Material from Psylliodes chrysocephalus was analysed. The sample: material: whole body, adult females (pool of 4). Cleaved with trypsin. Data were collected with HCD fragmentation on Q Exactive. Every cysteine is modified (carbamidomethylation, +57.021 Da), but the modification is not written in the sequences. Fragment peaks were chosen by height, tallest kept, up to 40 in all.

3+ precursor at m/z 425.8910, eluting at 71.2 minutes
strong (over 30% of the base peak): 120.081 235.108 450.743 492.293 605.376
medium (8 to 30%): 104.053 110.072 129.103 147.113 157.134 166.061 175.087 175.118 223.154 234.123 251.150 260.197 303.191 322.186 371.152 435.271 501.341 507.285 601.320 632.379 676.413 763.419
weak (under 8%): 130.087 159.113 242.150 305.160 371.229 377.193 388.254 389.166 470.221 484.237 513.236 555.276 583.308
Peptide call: DFIHMMLQLK, probability 99%
Formula: C58H94N14O14S2
Calculated mass: 1274.6515 Da
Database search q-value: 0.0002
Protein match: Cytochrome P450 (PSYICH_LOCUS11679, A0A9P0D363)
Residues: 271-280
Taxon: Psylliodes chrysocephalus
Assignments: immonium M (104.053), immonium H (110.072), immonium F (120.081), y_1-18 (129.103), y_1-17 (130.087), y_1 (147.113), int(IH-28) (223.154), a_2 (235.108), int(LQ) (242.150), int(IH) (251.150), y_2 (260.197), y_3-17 (371.229), y_3 (388.254), y_7(2+) (450.743), y_4 (501.341), y_8(2+) (507.285), y_5 (632.379), y_6 (763.419)